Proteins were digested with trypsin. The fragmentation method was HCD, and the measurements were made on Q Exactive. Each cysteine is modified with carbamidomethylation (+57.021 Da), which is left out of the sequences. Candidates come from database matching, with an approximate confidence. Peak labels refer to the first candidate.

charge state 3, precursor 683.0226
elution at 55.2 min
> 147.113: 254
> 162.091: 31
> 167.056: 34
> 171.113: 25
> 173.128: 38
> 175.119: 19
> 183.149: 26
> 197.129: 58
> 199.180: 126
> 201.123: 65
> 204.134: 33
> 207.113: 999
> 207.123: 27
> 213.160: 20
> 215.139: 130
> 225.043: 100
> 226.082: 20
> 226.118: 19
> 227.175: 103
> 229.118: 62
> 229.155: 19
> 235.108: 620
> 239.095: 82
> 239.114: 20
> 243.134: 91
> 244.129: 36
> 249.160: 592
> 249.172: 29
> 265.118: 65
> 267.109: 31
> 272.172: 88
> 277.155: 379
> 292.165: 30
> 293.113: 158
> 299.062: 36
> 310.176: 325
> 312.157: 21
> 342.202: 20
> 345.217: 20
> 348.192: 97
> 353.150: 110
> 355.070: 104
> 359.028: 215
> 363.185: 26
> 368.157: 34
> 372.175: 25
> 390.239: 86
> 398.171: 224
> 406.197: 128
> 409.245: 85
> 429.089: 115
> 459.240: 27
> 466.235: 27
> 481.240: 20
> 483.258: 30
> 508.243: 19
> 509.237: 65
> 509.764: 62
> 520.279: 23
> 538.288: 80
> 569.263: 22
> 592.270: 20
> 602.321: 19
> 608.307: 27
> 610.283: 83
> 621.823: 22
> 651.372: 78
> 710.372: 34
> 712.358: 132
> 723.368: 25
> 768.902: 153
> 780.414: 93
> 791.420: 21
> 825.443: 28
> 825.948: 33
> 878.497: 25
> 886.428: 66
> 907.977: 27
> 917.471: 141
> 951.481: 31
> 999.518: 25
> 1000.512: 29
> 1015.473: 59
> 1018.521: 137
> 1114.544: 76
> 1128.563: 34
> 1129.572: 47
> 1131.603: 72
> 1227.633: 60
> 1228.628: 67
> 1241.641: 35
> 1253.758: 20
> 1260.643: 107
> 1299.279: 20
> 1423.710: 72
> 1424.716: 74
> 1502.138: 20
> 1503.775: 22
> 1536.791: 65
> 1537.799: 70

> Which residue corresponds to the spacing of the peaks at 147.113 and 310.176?
The peaks are 163.063 apart, matching tyrosine (Y) with residue mass 163.063.

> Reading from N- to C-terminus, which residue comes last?
K, that is, lysine.

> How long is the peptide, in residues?
Length: 16 residues.

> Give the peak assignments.
y1 at 147.113 | y2 at 310.176 | y3 at 409.245 | y4 at 538.288 | y5 at 651.372 | y6 at 780.414 | y7 at 917.471 | y7(2+) at 459.240 | y8 at 1018.521 | y8(2+) at 509.764 | y9 at 1131.603 | y10 at 1260.643 | y11 at 1423.710 | y11(2+) at 712.358 | y12 at 1536.791 | y12(2+) at 768.902 | y13(2+) at 825.443 | b2 at 235.108 | b3 at 398.171 | y2-18 at 292.165 | y4-18 at 520.279 | y8-18 at 1000.512 | y10-18(2+) at 621.823 | a2 at 207.113 | internal-LT-18 at 197.129 | internal-IL-28 at 199.180 | internal-EV-28 at 201.123 | internal-LT at 215.139 | internal-IL at 227.175 | internal-EV at 229.118 | internal-TH at 239.114 | internal-EL at 243.134 | internal-YI-28 at 249.160 | internal-YE-28 at 265.118 | internal-HE at 267.109 | internal-YI at 277.155 | internal-YE at 293.113 | internal-IEV at 342.202 | internal-AYI at 348.192 | internal-THE at 368.157 | internal-EIE at 372.175 | internal-YIL at 390.239 | internal-LYE at 406.197 | internal-ELTH at 481.240 | internal-HEIE at 509.237 | y13(2+) 13C at 825.948 | y11 13C at 1424.716 | y12 13C at 1537.799

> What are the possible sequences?
YAYILYELTHEIEVYK, 0.99

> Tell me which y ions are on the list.
y1, y2, y3, y4, y5, y6, y7, y8, y9, y10, y11, y12 and y13.

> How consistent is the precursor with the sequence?
Theoretical m/z 683.0189; mass error +5.4 ppm.

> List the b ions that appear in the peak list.
b2 and b3.

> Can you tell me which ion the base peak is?
Peak m/z 207.113 -> a2: the first 2 residues (YA), charge 1+, minus CO.